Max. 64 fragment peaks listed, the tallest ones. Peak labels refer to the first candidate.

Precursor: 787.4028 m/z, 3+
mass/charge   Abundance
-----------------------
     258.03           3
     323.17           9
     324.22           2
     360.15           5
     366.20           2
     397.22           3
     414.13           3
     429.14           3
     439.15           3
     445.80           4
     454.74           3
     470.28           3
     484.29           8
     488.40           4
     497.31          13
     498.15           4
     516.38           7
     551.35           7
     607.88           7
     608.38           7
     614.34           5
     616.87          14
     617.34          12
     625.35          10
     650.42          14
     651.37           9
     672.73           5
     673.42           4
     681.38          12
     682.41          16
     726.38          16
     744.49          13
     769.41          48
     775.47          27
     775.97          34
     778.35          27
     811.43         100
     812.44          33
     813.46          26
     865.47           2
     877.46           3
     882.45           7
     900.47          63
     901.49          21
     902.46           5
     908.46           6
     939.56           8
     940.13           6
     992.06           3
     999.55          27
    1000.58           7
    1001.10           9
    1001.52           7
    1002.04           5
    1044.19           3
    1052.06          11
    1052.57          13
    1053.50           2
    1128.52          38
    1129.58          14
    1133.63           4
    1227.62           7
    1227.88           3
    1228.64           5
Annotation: 360.15 = y3 | 497.31 = y4 | 625.35 = y5 | 726.38 = y6 | 813.46 = y7 | 900.47 = y8 | 999.55 = y9 | 1128.52 = y10 | 1227.62 = y11 | 614.34 = y11^2 | 775.47 = y14^2 | 1052.06 = y19^2 | 484.29 = b4 | 682.41 = b6 | 811.43 = b7 | 908.46 = b8 | 1133.63 = b10 | 616.87 = b11^2 | 681.38 = b12^2 | 1001.10 = b18^2 | 882.45 = y8-18 | 607.88 = b11-18^2 | 992.06 = b18-18^2 | 498.15 = y4+i | 812.44 = b7+i | 901.49 = y8+i | 1000.58 = y9+i | 1129.58 = y10+i
Assignment: TRPEPTEPPKVEVSSTQHGQR
Confidence: 0.99
Monoisotopic mass: 2359.1880 Da
Mass error: -0.6 ppm
Backbone bonds with an ion: 14 of 20
Protein match: Carboxysome shell protein (BAE27_10680, A0A1E7YL28)
Taxon: Acidithiobacillus caldus
Observed mass: 2359.187 Da

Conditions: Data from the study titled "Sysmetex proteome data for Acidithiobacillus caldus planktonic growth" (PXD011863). Biological source: Acidithiobacillus caldus. Recorded for this sample: material: planktonic cells. For digestion, trypsin was used. Measurements were performed with LTQ Orbitrap Elite as the instrument. Low-resolution MS/MS; allow 0.5 m/z on fragment masses.